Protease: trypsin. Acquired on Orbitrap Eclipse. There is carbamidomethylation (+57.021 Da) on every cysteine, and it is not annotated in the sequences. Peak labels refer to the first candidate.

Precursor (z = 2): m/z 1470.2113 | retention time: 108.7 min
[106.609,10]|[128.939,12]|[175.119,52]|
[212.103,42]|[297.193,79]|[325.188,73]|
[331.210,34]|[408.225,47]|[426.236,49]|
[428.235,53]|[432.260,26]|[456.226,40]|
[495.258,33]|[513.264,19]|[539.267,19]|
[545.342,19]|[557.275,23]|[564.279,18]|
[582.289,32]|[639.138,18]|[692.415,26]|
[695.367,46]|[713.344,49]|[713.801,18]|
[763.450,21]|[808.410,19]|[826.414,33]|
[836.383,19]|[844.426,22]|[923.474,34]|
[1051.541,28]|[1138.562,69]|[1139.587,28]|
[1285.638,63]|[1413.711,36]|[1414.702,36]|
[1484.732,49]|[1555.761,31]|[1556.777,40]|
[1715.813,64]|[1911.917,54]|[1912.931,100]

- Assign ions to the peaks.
  175.12 y1 +R | 331.21 y3 +GV | 432.26 y4 +T | 545.34 y5 +L | 692.42 y6 +F | 763.45 y7 +A | 923.47 y8 +C | 1051.54 y9 +Q | 1138.56 y10 +S | 1285.64 y11 +F | 1413.71 y12 +Q | 1484.73 y13 +A | 1555.76 y14 +A | 1715.81 y15 +C | 1911.92 y17 +PV | 456.23 b5 | 557.28 b6 +T | 844.43 b9 +SSL | 539.27 b6-H2O | 826.41 b9-H2O | 428.24 a5 | 212.10 internal PGG | 325.19 internal PGGL | 426.24 internal PGGLT | 513.26 internal PGGLTS | 1556.78 y14 isotope | 1912.93 y17 isotope

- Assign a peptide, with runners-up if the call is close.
  MPGGLTSSLPSPVCAAQFSQCAFLTGVR
Probability correct: 99%
Alternatives: none close

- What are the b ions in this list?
  b5, b6 and b9.

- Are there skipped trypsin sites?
  Zero.